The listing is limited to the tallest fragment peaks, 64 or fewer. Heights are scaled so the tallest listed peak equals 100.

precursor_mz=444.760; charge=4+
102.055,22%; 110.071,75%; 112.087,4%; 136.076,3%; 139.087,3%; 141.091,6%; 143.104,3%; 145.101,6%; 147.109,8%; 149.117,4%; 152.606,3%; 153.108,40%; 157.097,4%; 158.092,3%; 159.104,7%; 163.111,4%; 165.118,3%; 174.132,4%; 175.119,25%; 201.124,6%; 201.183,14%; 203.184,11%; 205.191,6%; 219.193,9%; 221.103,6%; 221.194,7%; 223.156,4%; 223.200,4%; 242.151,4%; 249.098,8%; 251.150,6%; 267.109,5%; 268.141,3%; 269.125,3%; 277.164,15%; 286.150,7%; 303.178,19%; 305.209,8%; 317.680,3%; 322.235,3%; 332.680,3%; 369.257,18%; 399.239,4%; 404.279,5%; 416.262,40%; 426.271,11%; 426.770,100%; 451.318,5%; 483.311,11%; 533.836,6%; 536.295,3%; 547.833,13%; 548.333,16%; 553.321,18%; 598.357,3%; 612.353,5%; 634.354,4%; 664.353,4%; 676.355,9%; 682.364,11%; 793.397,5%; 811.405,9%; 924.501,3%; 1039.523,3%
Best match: [iTRAQ8plex]-K[iTRAQ8plex]DIEEHLQR, probability 0.99
Modifications: an iTRAQ 8-plex tag on the N-terminus and an iTRAQ 8-plex tag on K1; Formula: C63[13C]14H130N22[15N]2O23; Taxon: Capra hircus; Observed mass: 1775.011 Da; Residues whose order the peaks leave open: none
Peaks accounted for: 102.055 (immonium E), 110.071 (immonium H), 112.087 (immonium R-NH3), 158.092 (y1-NH3), 175.119 (y1), 223.156 (int(HL-CO)), 242.151 (int(LQ)), 249.098 (int(EH-H2O)), 251.150 (int(HL)), 267.109 (int(EH)), 277.164 (y4++), 286.150 (y2-NH3), 303.178 (y2), 332.680 (y5-H2O++), 369.257 (b1++), 399.239 (y3-NH3), 416.262 (y3), 426.770 (b2++), 483.311 (b3++), 536.295 (y4-NH3), 547.833 (b4++), 548.333 (b4++ iso1), 553.321 (y4), 612.353 (b5++), 664.353 (y5-H2O), 682.364 (y5), 793.397 (y6-H2O), 811.405 (y6), 924.501 (y7), 1039.523 (y8)

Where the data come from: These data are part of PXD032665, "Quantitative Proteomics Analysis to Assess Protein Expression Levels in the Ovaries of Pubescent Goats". The sample under study is from Capra hircus. Sample conditions: strain: Anhui white goat; material: ovary; itraq mix: prepubertal and pubertal ovaries. The proteins had been digested by trypsin. Data acquired on Q Exactive HF.